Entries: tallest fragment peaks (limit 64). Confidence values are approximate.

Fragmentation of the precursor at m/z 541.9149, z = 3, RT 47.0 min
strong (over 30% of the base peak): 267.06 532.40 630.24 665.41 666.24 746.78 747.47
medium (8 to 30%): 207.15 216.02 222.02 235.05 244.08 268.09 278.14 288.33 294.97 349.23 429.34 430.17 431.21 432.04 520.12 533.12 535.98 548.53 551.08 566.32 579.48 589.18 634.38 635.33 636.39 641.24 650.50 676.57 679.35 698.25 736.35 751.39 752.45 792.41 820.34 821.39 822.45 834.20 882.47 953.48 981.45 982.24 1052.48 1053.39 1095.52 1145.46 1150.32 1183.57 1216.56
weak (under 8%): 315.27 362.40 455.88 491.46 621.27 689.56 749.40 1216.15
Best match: MYAYFDRDNVAMK
Conf.: almost certain
Molecular formula: C72H106N18O21S2; Theoretical neutral mass: 1622.7221 Da; Precursor mass error: +0.5 ppm; Bonds covered: 7 of 12; Order not shown by the fragments: F5-N9, M12-K13
Peak assignments: 267.06 a2; 278.14 y2; 294.97 b2; 349.23 y3; 430.17 y4-H2O; 535.98 precursor-H2O^3; 548.53 y9^2; 589.18 b9^2; 630.24 y10^2; 665.41 y11^2; 746.78 y12^2; 1095.52 y9

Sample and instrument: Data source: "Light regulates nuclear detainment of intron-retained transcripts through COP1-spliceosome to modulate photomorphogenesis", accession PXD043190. Material from Arabidopsis thaliana was analysed. Sample details: genotype: DCS5 overexpression (YFP tag); treatment: immunoprecipitation bait DCS5 (YFP tag). Peptides were generated by digestion with trypsin. Instrument used: Orbitrap Fusion. Fragmentation used: HCD. Low-resolution MS/MS; allow 0.5 m/z on fragment masses.